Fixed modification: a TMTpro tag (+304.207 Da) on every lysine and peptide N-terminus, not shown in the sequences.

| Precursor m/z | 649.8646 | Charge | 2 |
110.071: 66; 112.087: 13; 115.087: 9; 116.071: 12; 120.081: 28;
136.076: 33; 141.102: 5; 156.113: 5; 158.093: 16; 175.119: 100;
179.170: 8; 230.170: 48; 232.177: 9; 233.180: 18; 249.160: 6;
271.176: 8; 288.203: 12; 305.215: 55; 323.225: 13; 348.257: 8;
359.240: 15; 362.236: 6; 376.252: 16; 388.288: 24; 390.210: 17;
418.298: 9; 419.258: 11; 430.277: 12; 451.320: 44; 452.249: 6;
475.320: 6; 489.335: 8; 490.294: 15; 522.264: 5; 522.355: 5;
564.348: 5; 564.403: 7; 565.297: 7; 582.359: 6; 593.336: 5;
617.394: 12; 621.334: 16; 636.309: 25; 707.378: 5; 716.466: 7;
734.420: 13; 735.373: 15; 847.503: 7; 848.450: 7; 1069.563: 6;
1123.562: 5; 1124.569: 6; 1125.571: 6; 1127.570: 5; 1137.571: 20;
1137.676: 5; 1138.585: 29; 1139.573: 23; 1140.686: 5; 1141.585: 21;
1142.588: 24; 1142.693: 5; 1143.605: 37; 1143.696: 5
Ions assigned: y1 +R 175.119, y2 +I 288.203, y4 +LY 564.348, b2 +CN 522.264, b3 +N 636.309, b4 +V 735.373, b5 +L 848.450, y1-NH3 158.093, y2-NH3 271.176, a4 707.378, Imm-R-NH3 112.087, Imm-Y 136.076, cleaved tag 305.215
Peptide call: CNNVLYIR, probability 0.98
Elemental formula: C51[13C]7H96N14[15N]2O15S
Share of listed intensity explained: 30%
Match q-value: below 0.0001
Species: Homo sapiens
Observed mass: 1297.715 Da
Order not shown by the fragments: C1-N2

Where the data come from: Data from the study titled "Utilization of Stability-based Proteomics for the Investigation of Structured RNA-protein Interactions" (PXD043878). The sample under study is from Homo sapiens. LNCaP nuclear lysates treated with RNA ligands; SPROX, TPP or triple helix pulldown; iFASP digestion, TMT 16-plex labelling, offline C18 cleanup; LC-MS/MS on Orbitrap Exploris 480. Sample conditions: strain: LNCaP; material: nuclear lysate. Protease for the digest: trypsin. Mass spectrometer: Orbitrap Exploris 480. Fragmentation method: HCD.